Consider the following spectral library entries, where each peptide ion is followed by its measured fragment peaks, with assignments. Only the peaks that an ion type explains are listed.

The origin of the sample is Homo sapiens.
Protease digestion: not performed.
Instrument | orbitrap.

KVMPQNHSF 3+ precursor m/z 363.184
> 84.081|999 imm K-NH3
> 101.071|227 imm Q
> 101.107|141 a1
> 104.053|586 imm M
> 110.071|437 imm H
> 120.081|575 imm F
> 166.086|177 y1
> 210.161|158 b2-H2O
> 211.144|167 b2-NH3
> 228.170|387 b2
> 331.215|177 a3
> 339.139|145 int NHS
> 341.201|363 b3-H2O
> 342.184|149 b3-NH3
> 359.210|851 b3
> 372.166|125 y3-H2O
> 390.176|201 y3
> 504.220|242 y4
> 615.250|535 y5-NH3
Estimated confidence: 0.99

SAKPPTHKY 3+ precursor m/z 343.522
> 74.061|104 imm T
> 84.081|592 imm K-NH3
> 110.072|158 imm H
> 131.082|448 a2
> 136.076|272 imm Y
> 159.076|119 b2
> 182.082|60 y1
> 200.139|95 int AK
> 239.113|45 int TH
> 266.161|97 int HK
> 310.175|106 y2
> 384.223|155 b4
> 433.216|60 int PPTH
> 447.235|125 y3
> 464.259|96 int PTHK
> 548.285|40 y4
> 561.316|293 int PPTHK
> 645.336|194 y5
> 724.373|252 y6-H2O
> 742.388|999 y6
> 852.471|80 y7-H2O
> 870.486|100 y7
Estimated confidence: 0.99

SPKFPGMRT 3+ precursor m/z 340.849
> 84.081|162 imm K-NH3
> 120.081|349 imm F
> 157.096|119 b3²⁺
> 276.167|169 y2
> 407.205|296 y3
> 418.725|109 y7²⁺
> 442.241|131 b4-H2O
> 460.253|589 b4
> 464.228|961 y4
> 561.281|999 y5
> 708.350|373 y6
> 933.496|417 y8
Estimated confidence: 0.99